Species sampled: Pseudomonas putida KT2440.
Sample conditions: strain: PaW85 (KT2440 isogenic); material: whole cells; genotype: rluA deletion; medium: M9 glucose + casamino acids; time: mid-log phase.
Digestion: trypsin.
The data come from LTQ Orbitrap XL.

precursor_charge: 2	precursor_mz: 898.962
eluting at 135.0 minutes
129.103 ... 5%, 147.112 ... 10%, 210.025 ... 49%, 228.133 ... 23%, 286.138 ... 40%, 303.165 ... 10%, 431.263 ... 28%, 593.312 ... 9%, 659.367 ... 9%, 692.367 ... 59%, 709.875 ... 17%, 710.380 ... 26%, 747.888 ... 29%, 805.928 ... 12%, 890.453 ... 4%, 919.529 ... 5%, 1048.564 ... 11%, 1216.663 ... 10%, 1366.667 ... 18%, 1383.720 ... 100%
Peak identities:
ion	m/z
y1	147.112
y4	431.263
y6	659.367
y8	919.529
y9	1048.564
y10(2+)	593.312
y12	1383.720
y12(2+)	692.367
y14(2+)	805.928
b3	286.138
b12	1366.667
y1-H2O	129.103
y13-NH3(2+)	747.888
precursor-NH3(2+)	890.453
int. VQ	228.133
Assignment: ADVQPTHEFILDNGLK, probability 0.99
Modified residues: none; Elemental formula: C80H125N21O26; Matched intensity: 76%; Bond coverage: 9 of 15; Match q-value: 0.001